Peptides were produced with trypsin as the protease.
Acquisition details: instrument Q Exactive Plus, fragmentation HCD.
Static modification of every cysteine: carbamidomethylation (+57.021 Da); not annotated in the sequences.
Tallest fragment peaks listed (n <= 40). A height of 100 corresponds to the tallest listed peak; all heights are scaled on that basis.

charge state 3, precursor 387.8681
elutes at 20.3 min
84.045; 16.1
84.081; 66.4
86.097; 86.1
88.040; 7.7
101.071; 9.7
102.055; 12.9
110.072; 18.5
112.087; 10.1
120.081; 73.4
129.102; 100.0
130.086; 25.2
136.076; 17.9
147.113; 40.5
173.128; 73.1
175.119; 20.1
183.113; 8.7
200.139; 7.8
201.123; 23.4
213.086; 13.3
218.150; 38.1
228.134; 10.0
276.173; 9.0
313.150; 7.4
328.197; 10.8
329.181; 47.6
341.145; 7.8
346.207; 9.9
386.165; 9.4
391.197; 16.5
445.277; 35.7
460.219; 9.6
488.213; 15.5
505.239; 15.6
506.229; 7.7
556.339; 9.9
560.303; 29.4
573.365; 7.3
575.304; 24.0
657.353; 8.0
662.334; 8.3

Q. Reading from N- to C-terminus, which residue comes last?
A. K = lysine.

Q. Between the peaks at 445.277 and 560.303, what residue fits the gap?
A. A residue mass of 115.027, that of aspartate (D), matches the observed gap of 115.026.

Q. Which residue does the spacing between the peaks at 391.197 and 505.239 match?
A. The distance between the peaks is 114.042, which fits the residue mass of asparagine (N), 114.043.

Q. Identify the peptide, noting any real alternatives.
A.
* FKDNPDVQAK [confident]

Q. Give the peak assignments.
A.
84.045	immonium Q-NH3
84.081	immonium K-NH3
88.040	immonium D
101.071	immonium Q
120.081	immonium F
129.102	y1-H2O
130.086	y1-NH3
147.113	y1
200.139	y2-H2O
201.123	y2-NH3
213.086	int(PD)
218.150	y2
228.134	int(VQ)
276.173	b2
328.197	y3-H2O
329.181	y6^2
346.207	y3
391.197	b3
445.277	y4
488.213	b4-NH3
505.239	b4
560.303	y5
657.353	y6